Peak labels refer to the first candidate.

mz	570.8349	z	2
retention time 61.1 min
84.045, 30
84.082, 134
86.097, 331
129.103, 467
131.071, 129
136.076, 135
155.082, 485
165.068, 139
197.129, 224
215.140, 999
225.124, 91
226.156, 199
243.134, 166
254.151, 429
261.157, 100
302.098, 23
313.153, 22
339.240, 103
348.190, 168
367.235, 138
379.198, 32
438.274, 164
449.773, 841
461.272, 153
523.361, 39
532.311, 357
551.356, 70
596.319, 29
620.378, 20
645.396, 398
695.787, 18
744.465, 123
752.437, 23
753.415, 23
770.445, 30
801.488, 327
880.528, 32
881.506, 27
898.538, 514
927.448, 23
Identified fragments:
- 261.157: y2 +NK
- 348.190: y3 +S
- 461.272: y4 +L
- 532.311: y5 +A
- 645.396: y6 +L
- 744.465: y7 +V
- 801.488: y8 +G
- 898.538: y9 +P
- 449.773: y9^2
- 243.134: b2 +EL
- 880.528: b9
- 129.103: y1-H2O
- 881.506: y9-NH3
- 225.124: b2-H2O
- 379.198: b4-H2O
- 215.140: a2
- 155.082: internal PG
- 254.151: internal PGV
- 367.235: internal LPGV
- 438.274: internal PGVLA
- 551.356: internal PGVLAL
- 84.045: immonium E-H2O
- 84.082: immonium K-NH3
- 86.097: immonium L/I
Likeliest peptide: ELPGVLALSNK
Probability correct: 99%
Chemical formula: C51H89N13O16; Calculated monoisotopic mass: 1139.6550 Da; Precursor mass error: +0.2 ppm; Intensity explained: 85%; Bonds covered: 8 of 10; Protein match: Phosphoglycerate kinase (PGK, P27362); Protein positions: 406-416; Species: Plasmodium falciparum; Stretches of unproven order: E1-L2, N10-K11

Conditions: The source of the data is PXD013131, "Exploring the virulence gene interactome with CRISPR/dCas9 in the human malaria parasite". This one is from Plasmodium falciparum 3D7. Digested with trypsin. The instrument was Q Exactive HF-X, and the fragmentation method was HCD.